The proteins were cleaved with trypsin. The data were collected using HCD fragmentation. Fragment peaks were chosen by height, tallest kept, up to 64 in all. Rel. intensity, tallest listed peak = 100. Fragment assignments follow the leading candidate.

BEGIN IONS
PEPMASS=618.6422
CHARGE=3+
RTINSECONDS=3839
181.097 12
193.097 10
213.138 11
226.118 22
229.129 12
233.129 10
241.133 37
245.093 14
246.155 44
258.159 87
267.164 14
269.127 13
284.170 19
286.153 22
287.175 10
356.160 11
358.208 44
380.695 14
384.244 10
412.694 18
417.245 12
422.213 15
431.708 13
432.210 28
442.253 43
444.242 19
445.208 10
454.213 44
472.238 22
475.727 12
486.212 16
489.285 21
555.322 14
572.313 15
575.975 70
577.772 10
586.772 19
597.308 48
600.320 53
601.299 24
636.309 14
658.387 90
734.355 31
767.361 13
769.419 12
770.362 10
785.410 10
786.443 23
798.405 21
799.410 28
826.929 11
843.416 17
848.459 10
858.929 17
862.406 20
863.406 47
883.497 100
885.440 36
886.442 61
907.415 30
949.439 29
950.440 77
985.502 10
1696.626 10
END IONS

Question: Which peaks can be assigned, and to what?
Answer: 417.25: y3, 658.39: y6, 786.44: y7, 883.50: y8, 442.25: y8++, 785.41: y14++, 858.93: y15++, 767.36: b6, 412.69: b7++, 486.21: b8++, 286.15: y2-H2O, 769.42: y7-NH3, 826.93: y15-CH4SO++, 907.42: b8-CH4SO, 597.31: p-CH4SO+++

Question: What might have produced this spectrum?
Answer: HM[+15.9949]RPTQGM[+15.9949]PQGAIIER
Est. probability: 0.99

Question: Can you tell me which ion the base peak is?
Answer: The peak at m/z 883.497 belongs to y8, i.e. the last 8 residues (PQGAIIER), charge 1+.

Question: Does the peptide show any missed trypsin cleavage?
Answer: It has none.

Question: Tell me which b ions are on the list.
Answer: b6, b7 and b8.